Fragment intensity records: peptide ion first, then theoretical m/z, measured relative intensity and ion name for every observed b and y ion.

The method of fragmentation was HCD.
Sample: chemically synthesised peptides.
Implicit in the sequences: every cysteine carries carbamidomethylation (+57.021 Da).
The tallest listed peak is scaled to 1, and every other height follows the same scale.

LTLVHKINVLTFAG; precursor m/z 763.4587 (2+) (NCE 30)
add_peak(1232.772, 0.46) "b11"
add_peak(1198.694, 0.22) "y11"
add_peak(1131.725, 0.87) "b10"
add_peak(1099.626, 0.56) "y10"
add_peak(1018.641, 1.00) "b9"
add_peak(919.572, 0.40) "b8"
add_peak(805.529, 0.54) "b7"
add_peak(725.943, 0.21) "b13++"
add_peak(692.445, 0.29) "b6"
add_peak(690.424, 0.48) "b12++"
add_peak(616.890, 0.63) "b11++"
add_peak(566.366, 0.33) "b10++"
add_peak(564.350, 0.56) "b5"
add_peak(509.824, 0.78) "b9++"
add_peak(427.292, 0.24) "b4"
add_peak(395.193, 0.21) "y4"
add_peak(328.223, 0.25) "b3"
add_peak(294.145, 0.59) "y3"
add_peak(215.139, 0.98) "b2"
add_peak(147.076, 0.36) "y2"

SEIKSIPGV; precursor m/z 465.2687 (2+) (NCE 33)
add_peak(812.451, 0.05) "b8"
add_peak(713.456, 0.12) "y7"
add_peak(658.377, 0.16) "b6"
add_peak(600.372, 0.11) "y6"
add_peak(545.293, 0.19) "b5"
add_peak(458.261, 0.06) "b4"
add_peak(385.245, 0.03) "y4"
add_peak(330.166, 0.10) "b3"
add_peak(272.160, 1.00) "y3"
add_peak(217.082, 0.42) "b2"
add_peak(175.108, 0.05) "y2"
add_peak(118.086, 0.26) "y1"

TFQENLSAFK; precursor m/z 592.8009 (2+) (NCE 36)
add_peak(1083.547, 0.05) "y9"
add_peak(936.479, 0.69) "y8"
add_peak(820.384, 0.02) "b7"
add_peak(808.420, 0.76) "y7"
add_peak(679.377, 0.50) "y6"
add_peak(620.267, 0.01) "b5"
add_peak(565.334, 0.32) "y5"
add_peak(542.277, 0.02) "y9++"
add_peak(506.225, 0.03) "b4"
add_peak(468.743, 0.01) "y8++"
add_peak(452.250, 1.00) "y4"
add_peak(377.182, 0.07) "b3"
add_peak(365.218, 0.51) "y3"
add_peak(294.181, 0.75) "y2"
add_peak(249.123, 0.45) "b2"
add_peak(147.113, 0.47) "y1"

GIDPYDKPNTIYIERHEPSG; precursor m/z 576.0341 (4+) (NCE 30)
add_peak(1087.517, 0.16) "y9"
add_peak(959.968, 0.09) "y16++"
add_peak(924.453, 0.10) "y8"
add_peak(878.437, 0.16) "y15++"
add_peak(820.923, 0.10) "y14++"
add_peak(811.369, 0.09) "y7"
add_peak(756.876, 0.29) "y13++"
add_peak(711.008, 0.32) "y18+++"
add_peak(708.349, 0.03) "y12++"
add_peak(682.327, 0.04) "y6"
add_peak(672.666, 1.00) "y17+++"
add_peak(651.328, 0.03) "y11++"
add_peak(640.315, 0.20) "y16+++"
add_peak(585.960, 0.03) "y15+++"
add_peak(547.618, 0.03) "y14+++"
add_peak(544.262, 0.10) "y9++"
add_peak(504.920, 0.02) "y13+++"
add_peak(462.730, 0.04) "y8++"
add_peak(389.167, 0.04) "y4"
add_peak(341.667, 0.04) "y6++"
add_peak(286.140, 0.21) "b3"
add_peak(260.124, 0.40) "y3"
add_peak(171.113, 0.36) "b2"
add_peak(163.071, 0.06) "y2"

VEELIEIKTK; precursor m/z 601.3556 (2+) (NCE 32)
add_peak(1102.635, 0.22) "y9"
add_peak(1055.598, 0.01) "b9"
add_peak(973.593, 0.85) "y8"
add_peak(844.550, 0.45) "y7"
add_peak(731.466, 0.68) "y6"
add_peak(713.372, 0.04) "b6"
add_peak(618.382, 0.57) "y5"
add_peak(584.329, 0.02) "b5"
add_peak(551.821, 0.18) "y9++"
add_peak(489.340, 0.28) "y4"
add_peak(487.300, 0.10) "y8++"
add_peak(471.245, 0.19) "b4"
add_peak(422.779, 0.02) "y7++"
add_peak(376.255, 0.27) "y3"
add_peak(358.161, 0.60) "b3"
add_peak(248.160, 0.17) "y2"
add_peak(229.118, 1.00) "b2"
add_peak(147.113, 0.16) "y1"

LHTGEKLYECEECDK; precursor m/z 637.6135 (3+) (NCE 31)
add_peak(1245.476, 0.16) "y9"
add_peak(1132.392, 0.33) "y8"
add_peak(969.329, 0.32) "y7"
add_peak(899.375, 0.07) "y14++"
add_peak(840.286, 0.36) "y6"
add_peak(830.845, 0.80) "y13++"
add_peak(780.321, 0.17) "y12++"
add_peak(779.441, 0.02) "b7"
add_peak(751.811, 0.02) "y11++"
add_peak(687.289, 0.10) "y10++"
add_peak(680.256, 0.12) "y5"
add_peak(666.357, 0.06) "b6"
add_peak(566.700, 0.05) "y8++"
add_peak(551.213, 0.12) "y4"
add_peak(538.262, 0.02) "b5"
add_peak(422.170, 0.19) "y3"
add_peak(420.647, 0.02) "y6++"
add_peak(352.198, 0.10) "b3"
add_peak(262.140, 0.09) "y2"
add_peak(251.150, 1.00) "b2"
add_peak(147.113, 0.12) "y1"

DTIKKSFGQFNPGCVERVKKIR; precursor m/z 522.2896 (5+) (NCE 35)
add_peak(1005.536, 0.02) "b9"
add_peak(801.948, 0.02) "y13++"
add_peak(728.414, 0.05) "y12++"
add_peak(710.865, 0.03) "b13++"
add_peak(673.388, 0.04) "b6"
add_peak(671.393, 0.93) "y11++"
add_peak(643.461, 0.03) "y5"
add_peak(633.828, 0.32) "b11++"
add_peak(622.866, 0.92) "y10++"
add_peak(594.356, 1.00) "y9++"
add_peak(586.356, 0.11) "b5"
add_peak(576.806, 0.12) "b10++"
add_peak(544.393, 0.03) "y4"
add_peak(514.340, 0.51) "y8++"
add_peak(503.272, 0.12) "b9++"
add_peak(474.245, 0.02) "b13+++"
add_peak(464.806, 0.20) "y7++"
add_peak(447.931, 0.69) "y11+++"
add_peak(439.243, 0.02) "b8++"
add_peak(416.298, 0.06) "y3"
add_peak(400.285, 0.09) "y6++"
add_peak(396.573, 0.05) "y9+++"
add_peak(343.229, 0.02) "y8+++"
add_peak(330.166, 0.02) "b3"
add_peak(288.203, 0.05) "y2"
add_peak(267.192, 0.02) "y6+++"
add_peak(217.082, 0.23) "b2"
add_peak(175.119, 0.32) "y1"

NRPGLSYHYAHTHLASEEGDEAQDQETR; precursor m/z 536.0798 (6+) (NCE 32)
add_peak(1159.564, 0.06) "b10"
add_peak(1118.512, 0.06) "b20++"
add_peak(967.966, 0.07) "b17++"
add_peak(925.464, 0.79) "b8"
add_peak(903.445, 0.08) "b16++"
add_peak(859.929, 0.32) "b15++"
add_peak(847.390, 0.15) "y7"
add_peak(824.411, 0.17) "b14++"
add_peak(789.025, 0.10) "b21+++"
add_peak(788.405, 0.34) "b7"
add_peak(776.353, 0.31) "y6"
add_peak(767.869, 0.41) "b13++"
add_peak(746.010, 0.46) "b20+++"
add_peak(707.668, 0.18) "b19+++"
add_peak(699.339, 0.21) "b12++"
add_peak(688.661, 0.21) "b18+++"
add_peak(648.815, 0.18) "b11++"
add_peak(648.295, 0.79) "y5"
add_peak(645.647, 0.48) "b17+++"
add_peak(625.342, 0.13) "b6"
add_peak(602.633, 0.37) "b16+++"
add_peak(580.286, 0.17) "b10++"
add_peak(573.622, 0.79) "b15+++"
add_peak(549.943, 0.65) "b14+++"
add_peak(544.767, 0.27) "b9++"
add_peak(538.310, 0.10) "b5"
add_peak(533.268, 0.51) "y4"
add_peak(512.248, 0.61) "b13+++"
add_peak(463.236, 1.00) "b8++"
add_peak(425.226, 0.11) "b4"
add_peak(424.199, 0.04) "y7++"
add_peak(405.209, 0.63) "y3"
add_peak(387.193, 0.13) "b10+++"
add_peak(276.167, 0.66) "y2"
add_peak(271.151, 0.11) "b2"
add_peak(175.119, 0.28) "y1"